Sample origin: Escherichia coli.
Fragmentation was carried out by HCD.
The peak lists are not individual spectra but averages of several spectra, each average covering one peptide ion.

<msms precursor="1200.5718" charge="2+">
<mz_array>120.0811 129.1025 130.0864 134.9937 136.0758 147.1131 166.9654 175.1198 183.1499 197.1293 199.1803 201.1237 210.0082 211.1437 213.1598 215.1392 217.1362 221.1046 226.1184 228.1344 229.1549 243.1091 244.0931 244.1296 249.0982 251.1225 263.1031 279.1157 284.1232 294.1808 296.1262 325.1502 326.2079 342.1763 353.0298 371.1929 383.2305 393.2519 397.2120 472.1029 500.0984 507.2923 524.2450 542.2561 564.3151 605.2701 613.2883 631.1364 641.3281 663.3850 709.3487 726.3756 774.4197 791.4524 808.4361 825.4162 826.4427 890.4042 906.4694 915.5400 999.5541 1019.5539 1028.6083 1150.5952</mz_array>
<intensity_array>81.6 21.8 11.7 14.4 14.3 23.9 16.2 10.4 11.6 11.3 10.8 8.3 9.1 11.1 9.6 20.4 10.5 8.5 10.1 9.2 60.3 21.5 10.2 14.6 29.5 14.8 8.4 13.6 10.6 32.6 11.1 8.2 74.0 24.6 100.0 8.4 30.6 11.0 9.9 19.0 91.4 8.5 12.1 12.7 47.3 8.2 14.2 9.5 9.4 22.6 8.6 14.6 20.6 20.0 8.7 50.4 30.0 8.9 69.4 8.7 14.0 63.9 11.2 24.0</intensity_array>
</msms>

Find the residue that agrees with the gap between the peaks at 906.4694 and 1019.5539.
Delta = 113.0845; match: leucine or isoleucine (L/I) (residue mass 113.0841).

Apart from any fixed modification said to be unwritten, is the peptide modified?
Yes, list carbamidomethylation on C8.

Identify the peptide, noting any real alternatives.
1. DVADWLKC(cam)DFMLDQVGNVFK 99%

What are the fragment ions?
y1+ (147.1131); y2+ (294.1808); y3+ (393.2519); y4+ (507.2923); y5+ (564.3151); y6+ (663.3850); y8+ (906.4694); y9+ (1019.5539); y10+ (1150.5952); y1-H2O+ (129.1025); y1-NH3+ (130.0864); y7-NH3+ (774.4197); imm(F) (120.0811)

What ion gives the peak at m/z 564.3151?
Ion: y5+. m/z: 564.3151. Corresponds to the last 5 residues (GNVFK), charge 1+.

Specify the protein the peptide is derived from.
Ribonuclease R (rnr, P21499), residues 629 to 648.

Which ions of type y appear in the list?
y1, y2, y3, y4, y5, y6, y8, y9 and y10.